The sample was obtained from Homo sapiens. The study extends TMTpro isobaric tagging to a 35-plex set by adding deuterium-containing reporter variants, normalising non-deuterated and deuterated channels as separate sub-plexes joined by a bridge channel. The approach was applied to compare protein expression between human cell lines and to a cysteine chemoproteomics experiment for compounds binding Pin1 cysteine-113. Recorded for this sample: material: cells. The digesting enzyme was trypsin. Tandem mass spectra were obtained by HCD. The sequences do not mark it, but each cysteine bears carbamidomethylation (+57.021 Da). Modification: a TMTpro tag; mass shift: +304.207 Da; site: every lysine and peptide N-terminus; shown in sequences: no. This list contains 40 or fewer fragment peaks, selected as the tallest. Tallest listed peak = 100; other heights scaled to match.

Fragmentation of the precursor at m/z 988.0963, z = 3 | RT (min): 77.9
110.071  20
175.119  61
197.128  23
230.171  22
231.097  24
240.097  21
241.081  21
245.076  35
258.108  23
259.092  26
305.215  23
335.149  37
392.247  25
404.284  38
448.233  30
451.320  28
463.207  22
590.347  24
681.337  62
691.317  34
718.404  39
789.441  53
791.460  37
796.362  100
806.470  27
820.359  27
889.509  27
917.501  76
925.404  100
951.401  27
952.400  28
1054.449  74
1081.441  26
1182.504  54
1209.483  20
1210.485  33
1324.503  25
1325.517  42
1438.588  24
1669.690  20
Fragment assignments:
* 175.119 = y(1)+ +R
* 335.149 = y(2)+ +C
* 448.233 = y(3)+ +I
* 691.317 = y(5)+ +NE
* 820.359 = y(6)+ +E
* 951.401 = y(7)+ +M
* 1209.483 = y(9)+ +EE
* 1324.503 = y(10)+ +D
* 392.247 = b(1)+ +S
* 681.337 = b(4)+ +SSD
* 796.362 = b(5)+ +D
* 925.404 = b(6)+ +E
* 1054.449 = b(7)+ +E
* 1182.504 = b(8)+ +Q
* 231.097 = int(TE)
* 240.097 = int(EQ-H2O)
* 241.081 = int(EE-H2O)
* 245.076 = int(DE)
* 258.108 = int(EQ)
* 259.092 = int(EE)
* 305.215 = tag ion
* 952.400 = y(7)+ isotope
Proposed sequence: SSSDDEEQLTELDEEMENEICR [0.99]
Chemical formula: C111[13C]7H189N29[15N]2O53S2
Theoretical neutral mass: 2961.2664 Da
Precursor error: +0.2 ppm
Protein: Protein SAAL1 (SAAL1, Q96ER3)
Residues: 54-75
Precursor neutral mass: 2961.267 Da
Order not fixed by the main ion series: S2-D4, L9-L12, N18-E19